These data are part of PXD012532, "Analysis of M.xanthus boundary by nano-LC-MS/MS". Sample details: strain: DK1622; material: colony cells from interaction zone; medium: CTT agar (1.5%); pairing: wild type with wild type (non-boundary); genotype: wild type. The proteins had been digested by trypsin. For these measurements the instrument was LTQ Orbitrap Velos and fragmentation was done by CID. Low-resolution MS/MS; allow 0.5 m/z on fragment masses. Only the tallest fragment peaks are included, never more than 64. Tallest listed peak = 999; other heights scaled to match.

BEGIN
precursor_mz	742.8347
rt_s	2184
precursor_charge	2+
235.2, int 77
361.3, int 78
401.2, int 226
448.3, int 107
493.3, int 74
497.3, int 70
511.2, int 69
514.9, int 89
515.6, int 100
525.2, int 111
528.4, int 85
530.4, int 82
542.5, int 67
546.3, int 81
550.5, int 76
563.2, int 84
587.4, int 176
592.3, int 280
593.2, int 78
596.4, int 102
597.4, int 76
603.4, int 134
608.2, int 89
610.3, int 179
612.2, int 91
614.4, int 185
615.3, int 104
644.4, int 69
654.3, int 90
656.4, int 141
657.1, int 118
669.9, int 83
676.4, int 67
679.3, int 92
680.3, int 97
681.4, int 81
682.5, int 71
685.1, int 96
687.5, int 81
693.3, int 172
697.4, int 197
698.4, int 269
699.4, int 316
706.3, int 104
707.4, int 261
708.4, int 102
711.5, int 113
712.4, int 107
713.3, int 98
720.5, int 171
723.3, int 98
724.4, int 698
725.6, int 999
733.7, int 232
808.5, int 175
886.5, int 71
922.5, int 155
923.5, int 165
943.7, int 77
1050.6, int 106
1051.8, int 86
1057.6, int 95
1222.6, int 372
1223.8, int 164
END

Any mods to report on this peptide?
No, none.

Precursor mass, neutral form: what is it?
1483.655 Da, i.e. (m/z − 1.00728) × 2.

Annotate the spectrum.
361.3 y3, 448.3 y4, 592.3 y6, 707.4 y7, 808.5 y8, 922.5 y9, 1050.6 y10, 1222.6 y12, 693.3 y13++, 563.2 b5, 546.3 b5-NH3, 235.2 a2, 593.2 y6 13C, 708.4 y7 13C, 1051.8 y10 13C, 1223.8 y12 13C

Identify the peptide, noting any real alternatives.
  VYGDQNTDGSSSVR [0.99]

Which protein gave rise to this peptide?
Isoquinoline 1-oxidoreductase, beta subunit (iorB, Q1D2Y3), residues 105 to 118.

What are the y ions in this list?
y3, y4, y6, y7, y8, y9, y10, y12 and y13.